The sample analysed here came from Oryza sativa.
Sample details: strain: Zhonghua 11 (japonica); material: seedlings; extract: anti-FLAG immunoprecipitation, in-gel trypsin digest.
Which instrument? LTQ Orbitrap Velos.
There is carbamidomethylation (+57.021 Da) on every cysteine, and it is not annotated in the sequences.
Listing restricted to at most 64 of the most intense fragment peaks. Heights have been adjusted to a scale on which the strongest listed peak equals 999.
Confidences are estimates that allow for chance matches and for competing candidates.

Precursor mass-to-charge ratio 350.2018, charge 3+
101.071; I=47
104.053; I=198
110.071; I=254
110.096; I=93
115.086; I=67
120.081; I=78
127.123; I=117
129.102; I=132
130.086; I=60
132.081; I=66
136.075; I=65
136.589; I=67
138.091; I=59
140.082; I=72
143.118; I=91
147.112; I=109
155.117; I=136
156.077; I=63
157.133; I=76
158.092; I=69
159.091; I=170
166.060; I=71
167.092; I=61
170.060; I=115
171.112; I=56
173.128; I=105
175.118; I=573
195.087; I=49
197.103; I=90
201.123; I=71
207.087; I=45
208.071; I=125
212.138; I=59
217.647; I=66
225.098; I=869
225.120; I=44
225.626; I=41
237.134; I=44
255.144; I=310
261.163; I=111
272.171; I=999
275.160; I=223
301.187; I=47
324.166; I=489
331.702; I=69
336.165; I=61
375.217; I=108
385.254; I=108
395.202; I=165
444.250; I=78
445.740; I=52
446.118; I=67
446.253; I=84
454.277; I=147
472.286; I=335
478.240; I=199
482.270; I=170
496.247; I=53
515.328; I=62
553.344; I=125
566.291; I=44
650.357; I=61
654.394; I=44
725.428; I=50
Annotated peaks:
m/z 175.118: y(1)
m/z 272.171: y(2)
m/z 136.589: y(2)^2+
m/z 385.254: y(3)
m/z 158.092: y(1)-17
m/z 255.144: y(2)-17
m/z 324.166: b(5)-17^2+
m/z 136.075: immonium Y
m/z 143.118: immonium K(ac)
Peptide matches:
1) KK(ac)SDYIPR [65%]
2) K(ac)KSDYIPR [15%]
3) (ac)-KKSDYIPR [5%]
Localization is not certain.